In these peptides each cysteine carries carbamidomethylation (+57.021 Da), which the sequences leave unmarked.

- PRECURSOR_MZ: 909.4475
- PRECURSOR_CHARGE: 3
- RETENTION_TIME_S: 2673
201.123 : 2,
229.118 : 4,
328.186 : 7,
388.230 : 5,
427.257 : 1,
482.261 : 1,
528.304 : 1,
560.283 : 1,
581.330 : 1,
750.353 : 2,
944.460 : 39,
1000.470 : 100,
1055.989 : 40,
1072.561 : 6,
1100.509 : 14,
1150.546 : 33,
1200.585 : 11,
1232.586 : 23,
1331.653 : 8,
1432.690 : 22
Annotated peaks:
ion	m/z
a2	201.123
b2	229.118
b3	328.186
y4	388.230
b4	427.257
b5	528.304
y6	560.283
b6-H2O	581.330
y10	944.460
y19^2	1000.470
y20-NH3^2	1055.989
y11	1072.561
y22^2	1150.546
y12	1232.586
y13	1331.653
y14	1432.690
Peptide call: DLVVTAQPGSYYTVCKPGMVGDGVGR
Estimated confidence: 0.90
Elemental formula: C118H188N32O38S2
Theoretical neutral mass: 2725.3204 Da
Precursor mass error: +0.1 ppm
Explained intensity: 91%
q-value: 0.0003
Protein match: Conserved secreted lipoprotein (CMN_02144, A0AAI8ZJG6)
Measured neutral mass: 2725.321 Da
Order not shown by the fragments: D1-L2, A6-Q7, P8-Y12, P17-V20, G21-D22, G23-R26

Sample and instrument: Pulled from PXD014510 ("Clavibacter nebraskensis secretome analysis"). The sample was obtained from Clavibacter nebraskensis NCPPB 2581. Sample conditions: material: bacterial secretome; strain: DOAB232 (weakly aggressive); medium: tomato xylem sap (non-host). Proteins were proteolysed with trypsin. Mass spectrometer used: Q Exactive.